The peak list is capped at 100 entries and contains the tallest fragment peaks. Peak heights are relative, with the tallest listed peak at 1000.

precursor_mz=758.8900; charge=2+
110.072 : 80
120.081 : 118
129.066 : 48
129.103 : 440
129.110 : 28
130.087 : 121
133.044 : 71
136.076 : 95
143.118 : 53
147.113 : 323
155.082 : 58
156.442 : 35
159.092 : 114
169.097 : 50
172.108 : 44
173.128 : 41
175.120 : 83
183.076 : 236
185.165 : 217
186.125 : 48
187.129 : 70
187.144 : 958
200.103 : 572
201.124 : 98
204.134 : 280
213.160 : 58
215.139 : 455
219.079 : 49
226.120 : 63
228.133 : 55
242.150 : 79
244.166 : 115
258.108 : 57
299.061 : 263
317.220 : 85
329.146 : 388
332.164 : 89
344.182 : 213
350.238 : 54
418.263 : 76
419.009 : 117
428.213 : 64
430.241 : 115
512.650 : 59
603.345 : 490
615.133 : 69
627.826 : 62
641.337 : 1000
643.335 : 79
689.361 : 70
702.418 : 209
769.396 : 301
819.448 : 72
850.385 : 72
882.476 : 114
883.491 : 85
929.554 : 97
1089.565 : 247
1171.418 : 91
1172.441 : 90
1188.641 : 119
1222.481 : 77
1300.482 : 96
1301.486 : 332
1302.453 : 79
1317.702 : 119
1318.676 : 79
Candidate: AQEVC(cam)NLVGQTLGK
Assignment confidence: 0.90
Modifications: carbamidomethylation on C5
Calculated mass: 1515.7715 Da
Mass error: -4.0 ppm
From protein: Interleukin-1 receptor-associated kinase 1-binding protein 1 (IRAK1BP1, Q5VVH5)
Location: 186-199
Precursor neutral mass: 1515.765 Da
Identified fragments: 129.103 (y1-18); 130.087 (y1-17); 133.044 (imm C(cam)); 147.113 (y1); 172.108 (a2); 183.076 (b2-17); 186.125 (y2-18); 200.103 (b2); 204.134 (y2); 317.220 (y3); 329.146 (b3); 418.263 (y4); 428.213 (b4); 603.345 (y6); 702.418 (y7); 929.554 (y9); 1089.565 (y10); 1188.641 (y11); 1317.702 (y12)

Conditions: Species of origin: Homo sapiens. Recorded for this sample: strain: HEK293T; material: cells; method: Q Exactive, data-dependent MS/MS. Protease used: trypsin. Acquired with HCD fragmentation.